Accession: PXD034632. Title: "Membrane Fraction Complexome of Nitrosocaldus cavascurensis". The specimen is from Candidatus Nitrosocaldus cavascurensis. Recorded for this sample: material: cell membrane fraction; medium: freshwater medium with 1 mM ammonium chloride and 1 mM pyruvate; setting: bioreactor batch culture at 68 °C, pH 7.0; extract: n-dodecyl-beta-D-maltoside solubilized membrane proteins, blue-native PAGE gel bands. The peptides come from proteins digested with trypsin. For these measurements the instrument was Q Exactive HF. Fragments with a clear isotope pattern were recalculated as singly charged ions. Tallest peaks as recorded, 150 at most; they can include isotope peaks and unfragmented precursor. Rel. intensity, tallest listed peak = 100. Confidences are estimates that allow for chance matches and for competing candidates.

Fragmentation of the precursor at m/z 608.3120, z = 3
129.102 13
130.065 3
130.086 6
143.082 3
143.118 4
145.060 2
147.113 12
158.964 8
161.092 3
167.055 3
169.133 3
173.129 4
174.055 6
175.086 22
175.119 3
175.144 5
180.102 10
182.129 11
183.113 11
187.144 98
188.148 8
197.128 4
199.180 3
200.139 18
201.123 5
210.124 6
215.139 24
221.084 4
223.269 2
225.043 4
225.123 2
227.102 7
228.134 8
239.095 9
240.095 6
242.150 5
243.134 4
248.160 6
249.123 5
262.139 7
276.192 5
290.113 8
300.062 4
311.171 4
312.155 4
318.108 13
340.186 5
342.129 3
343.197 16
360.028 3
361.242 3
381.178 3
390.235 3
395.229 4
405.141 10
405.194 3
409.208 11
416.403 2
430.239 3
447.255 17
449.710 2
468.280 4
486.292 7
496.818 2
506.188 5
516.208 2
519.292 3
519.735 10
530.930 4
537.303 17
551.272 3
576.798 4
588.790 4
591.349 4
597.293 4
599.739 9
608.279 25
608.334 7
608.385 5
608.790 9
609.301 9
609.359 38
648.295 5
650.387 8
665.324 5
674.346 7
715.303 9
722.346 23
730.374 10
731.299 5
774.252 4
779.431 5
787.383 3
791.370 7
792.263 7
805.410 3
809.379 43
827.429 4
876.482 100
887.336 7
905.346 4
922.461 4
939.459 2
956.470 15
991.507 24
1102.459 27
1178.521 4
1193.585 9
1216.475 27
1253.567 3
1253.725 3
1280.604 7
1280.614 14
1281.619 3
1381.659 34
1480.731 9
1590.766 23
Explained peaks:
  129.102 y1-H2O
  130.086 y1-NH3
  147.113 y1
  173.129 internal VT-CO
  183.113 internal VT-H2O
  187.144 a2
  188.148 a2 isotope
  197.128 b2-H2O
  200.139 internal QV-CO
  201.123 internal VT
  215.139 b2
  225.123 internal EI-H2O
  227.102 internal PE
  228.134 internal QV
  242.150 internal LQ
  243.134 internal EI
  262.139 y2
  290.113 internal SW[Oxidation]
  318.108 internal W[Oxidation]D
  340.186 internal PEI
  342.129 internal DPE
  343.197 b3
  405.141 internal SW[Oxidation]D
  409.208 y3
  468.280 internal PEIK
  506.188 internal TSW[Oxidation]D
  519.292 y4-H2O
  537.303 y4
  597.293 y9^2+
  650.387 y5
  730.374 internal PEIKFD
  779.431 y6
  876.482 y7
  991.507 y8
  1193.585 y9
  1280.614 y10
  1281.619 y10 isotope
  1381.659 y11
  1480.731 y12
  1590.766 y13-H2O
Proposed sequence: TLQVTSW[Oxidation]DPEIKFDK
Assignment confidence: highly likely, 90%
Next best: none
Modifications: oxidation on W7
Calculated monoisotopic mass: 1821.9149 Da
Mass error: -0.4 ppm
Cleavages seen: 13 of 14
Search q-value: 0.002
Neutral mass: 1821.914 Da